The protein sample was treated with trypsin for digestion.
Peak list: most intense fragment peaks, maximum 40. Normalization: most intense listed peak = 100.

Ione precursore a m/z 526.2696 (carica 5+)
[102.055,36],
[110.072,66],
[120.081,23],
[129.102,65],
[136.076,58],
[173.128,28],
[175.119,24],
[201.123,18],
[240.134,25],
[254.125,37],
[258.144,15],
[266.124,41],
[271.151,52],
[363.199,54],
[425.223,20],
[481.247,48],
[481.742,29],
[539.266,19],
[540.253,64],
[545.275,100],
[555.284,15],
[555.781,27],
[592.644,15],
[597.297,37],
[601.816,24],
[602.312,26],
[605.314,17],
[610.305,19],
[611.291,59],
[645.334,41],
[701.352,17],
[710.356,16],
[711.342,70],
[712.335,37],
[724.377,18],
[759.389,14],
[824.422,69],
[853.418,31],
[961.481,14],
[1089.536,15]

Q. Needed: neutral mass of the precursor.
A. 2626.312 Da, which is the difference m/z − 1.00728 multiplied by 5.

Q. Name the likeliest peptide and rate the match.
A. NRPGN[+0.9840]ALEKEVESIGAHLNAYSTR
Match confidence: strong

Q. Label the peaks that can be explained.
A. y10++ at 545.275; y6 at 711.342; y7 at 824.422; imm. H at 110.072; b5 at 540.253; b6 at 611.291; imm. Y at 136.076; y3 at 363.199; b2 at 271.151; y8++ at 481.247; y12++ at 645.334; internal-GAH at 266.124; y5 at 597.297; b2-NH3 at 254.125; imm. E at 102.055; b8 at 853.418; internal-SI-CO at 173.128; b10++ at 555.781; internal-EK-H2O at 240.134; y1 at 175.119; y11++ at 601.816; b4 at 425.223; b7 at 724.377; internal-SI at 201.123; b20+++ at 701.352; b11++ at 605.314; y10 at 1089.536; internal-EK at 258.144; y8 at 961.481; y14++ at 759.389

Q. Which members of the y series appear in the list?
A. y1, y3, y5, y6, y7, y8, y10, y11, y12 and y14.

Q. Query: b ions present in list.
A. b2, b4, b5, b6, b7, b8, b10, b11 and b20.